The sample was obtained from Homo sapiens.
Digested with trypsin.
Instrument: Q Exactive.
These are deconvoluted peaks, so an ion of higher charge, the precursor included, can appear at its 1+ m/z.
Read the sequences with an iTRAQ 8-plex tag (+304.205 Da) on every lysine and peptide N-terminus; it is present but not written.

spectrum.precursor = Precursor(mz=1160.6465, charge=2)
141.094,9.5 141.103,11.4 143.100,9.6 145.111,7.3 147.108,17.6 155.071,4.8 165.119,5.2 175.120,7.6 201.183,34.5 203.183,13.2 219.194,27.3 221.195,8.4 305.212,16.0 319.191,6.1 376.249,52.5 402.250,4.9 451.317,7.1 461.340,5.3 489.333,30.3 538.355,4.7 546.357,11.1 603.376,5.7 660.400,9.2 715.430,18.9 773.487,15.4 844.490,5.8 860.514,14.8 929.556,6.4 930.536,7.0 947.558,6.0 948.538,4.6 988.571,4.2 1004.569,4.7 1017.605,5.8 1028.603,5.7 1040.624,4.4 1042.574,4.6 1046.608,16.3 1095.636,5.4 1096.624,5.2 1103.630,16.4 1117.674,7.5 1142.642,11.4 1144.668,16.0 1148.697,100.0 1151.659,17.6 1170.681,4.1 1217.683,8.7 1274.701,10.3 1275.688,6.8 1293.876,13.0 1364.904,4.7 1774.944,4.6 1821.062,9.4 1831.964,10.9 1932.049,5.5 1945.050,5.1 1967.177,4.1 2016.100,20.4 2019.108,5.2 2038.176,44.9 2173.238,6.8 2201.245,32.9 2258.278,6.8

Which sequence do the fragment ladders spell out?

Precursor: m/z 1160.6465; charge: 2+; neutral mass: 2319.278 Da.

y series, reading in from the C-terminus, initial value water plus a proton (19.018):
y 715.430: +696.412 = a gap of unknown composition
y 929.556: +214.126 = a gap that may be L/I + T (this step gives no order)
y 1274.701: +345.145 = a gap of unknown composition
y 1774.944: +500.243 = a gap of unknown composition
y 1831.964: +57.020 = G
y 1945.050: +113.086 = L/I
Last y -> MH+ (whole peptide): 375.24 = A with the terminal +304.21

In the b series, reading runs from the N-terminus and begins at a proton (1.007):
b1 376.249: +375.242 = A with the terminal +304.21
b2 489.333: +113.084 = L/I
b3 546.357: +57.024 = G
b4 603.376: +57.019 = G
b5 660.400: +57.024 = G
b6 773.487: +113.087 = L/I
b7 860.514: +87.027 = S
b8 947.558: +87.044 = S
b9 1046.608: +99.050 = V
b10 1103.630: +57.022 = G
b 1217.683: +114.053 = a mass that would fit N, or G + G
b 2038.176: +820.493 = a gap of unknown composition
b 2201.245: +163.069 = Y
MH+ less water exceeds the last b ion by 101.03, corresponding to T

Given the precursor mass, the b ion at 1217.683 and the y ion at 929.556 break bonds that are 174.05 apart: a gap that may be A + C, or S + S (this step gives no order)
Given the precursor mass, the b ion at 2038.176 and the y ion at 715.430 break bonds that are 432.31 apart: K(+304.21)

The steps fix ALGGGLSSVG<114.053><174.05><214.126>KYT, where a mass stands for residues that they leave open. Read L as L or I.

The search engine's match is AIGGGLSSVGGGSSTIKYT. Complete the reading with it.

The gap of 114.053 is GG, calculated 114.043.
The gap of 174.05 is SS, calculated 174.064.
The gap of 214.126 is TI, calculated 214.132.
Whole peptide: calculated 2319.290 Da, measured 2319.278.

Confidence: high, 99%
Annotation:
m/z 376.25: b1
m/z 2038.18: b17
m/z 2201.25: b18
m/z 489.33: b2
m/z 715.43: y3
m/z 1151.66: precursor-18^2
m/z 1103.63: b10
m/z 1046.61: b9
m/z 305.21: tag ion
m/z 773.49: b6
m/z 860.51: b7
m/z 1142.64: b11-18
m/z 546.36: b3
m/z 1831.96: y17
m/z 1274.70: y10
m/z 660.40: b5
m/z 1217.68: b12
m/z 2173.24: a18
m/z 929.56: y5
m/z 947.56: b8
m/z 603.38: b4
m/z 1028.60: b9-18
m/z 461.34: a2
m/z 1945.05: y18
m/z 1774.94: y16